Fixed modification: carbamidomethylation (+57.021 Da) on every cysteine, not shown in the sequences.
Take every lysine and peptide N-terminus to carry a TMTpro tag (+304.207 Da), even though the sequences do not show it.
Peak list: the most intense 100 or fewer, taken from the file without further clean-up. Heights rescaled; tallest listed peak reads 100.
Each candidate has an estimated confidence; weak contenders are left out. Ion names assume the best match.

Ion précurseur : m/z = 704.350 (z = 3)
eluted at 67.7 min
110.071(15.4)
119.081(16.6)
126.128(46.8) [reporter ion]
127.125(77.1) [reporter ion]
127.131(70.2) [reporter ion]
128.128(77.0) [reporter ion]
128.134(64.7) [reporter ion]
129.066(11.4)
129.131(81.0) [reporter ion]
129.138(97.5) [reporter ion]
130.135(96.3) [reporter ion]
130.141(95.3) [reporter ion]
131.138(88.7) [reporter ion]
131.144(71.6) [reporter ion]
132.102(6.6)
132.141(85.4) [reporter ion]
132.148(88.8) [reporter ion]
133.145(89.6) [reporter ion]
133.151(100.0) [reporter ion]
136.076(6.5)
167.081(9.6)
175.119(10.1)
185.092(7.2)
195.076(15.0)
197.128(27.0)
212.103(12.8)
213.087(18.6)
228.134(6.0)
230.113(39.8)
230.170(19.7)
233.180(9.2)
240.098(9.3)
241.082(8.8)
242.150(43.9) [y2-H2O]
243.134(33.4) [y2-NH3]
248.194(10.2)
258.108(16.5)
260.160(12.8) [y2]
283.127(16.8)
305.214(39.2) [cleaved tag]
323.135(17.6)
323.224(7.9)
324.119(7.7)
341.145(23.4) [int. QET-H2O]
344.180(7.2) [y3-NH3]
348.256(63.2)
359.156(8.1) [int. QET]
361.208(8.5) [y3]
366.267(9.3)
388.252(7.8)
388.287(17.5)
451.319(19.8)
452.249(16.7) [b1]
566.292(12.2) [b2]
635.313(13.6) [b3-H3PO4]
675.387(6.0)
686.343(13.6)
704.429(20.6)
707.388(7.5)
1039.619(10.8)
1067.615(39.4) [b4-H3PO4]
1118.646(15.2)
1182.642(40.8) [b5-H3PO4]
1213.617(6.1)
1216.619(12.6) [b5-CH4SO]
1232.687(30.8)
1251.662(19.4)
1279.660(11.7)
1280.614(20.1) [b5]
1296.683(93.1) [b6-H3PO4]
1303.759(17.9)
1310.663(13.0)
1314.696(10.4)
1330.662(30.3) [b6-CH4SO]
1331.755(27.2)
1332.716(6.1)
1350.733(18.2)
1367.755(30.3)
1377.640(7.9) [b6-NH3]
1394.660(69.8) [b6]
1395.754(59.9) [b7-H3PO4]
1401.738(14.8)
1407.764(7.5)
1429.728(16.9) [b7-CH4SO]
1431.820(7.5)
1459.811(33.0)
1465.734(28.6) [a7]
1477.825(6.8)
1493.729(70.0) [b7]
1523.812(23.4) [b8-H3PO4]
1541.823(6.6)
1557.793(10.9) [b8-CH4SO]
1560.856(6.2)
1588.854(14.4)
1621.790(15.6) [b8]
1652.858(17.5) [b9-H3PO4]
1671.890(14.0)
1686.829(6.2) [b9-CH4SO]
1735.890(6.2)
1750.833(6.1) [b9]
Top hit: M[Oxidation]NS[Phospho]KDNVQETQI, probability 99%
PTMs: oxidation on M1 and phosphorylation on S3
Chemical formula: C72[13C]14H146N19[15N]4O33PS
Bonds covered: 8 of 11
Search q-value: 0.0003
Protein match: Leucine rich repeat containing 4C (Predicted), isoform CRA_a (Lrrc4c, A6HNL6)
Location: 629-640
Measured neutral mass: 2110.028 Da
Order not fixed by the main ion series: S3-D5, Q11-I12

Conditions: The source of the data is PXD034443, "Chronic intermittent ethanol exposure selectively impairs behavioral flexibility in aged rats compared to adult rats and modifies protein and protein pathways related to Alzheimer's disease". This one is from Rattus norvegicus. Recorded for this sample: material: hippocampus; time: aged (70 weeks old at start); extract: phosphopeptide enrichment; tmt mix: ethanol gavage and water gavage rats; fraction: 5. Digestion of the proteins employed trypsin. Instrument = Q Exactive HF.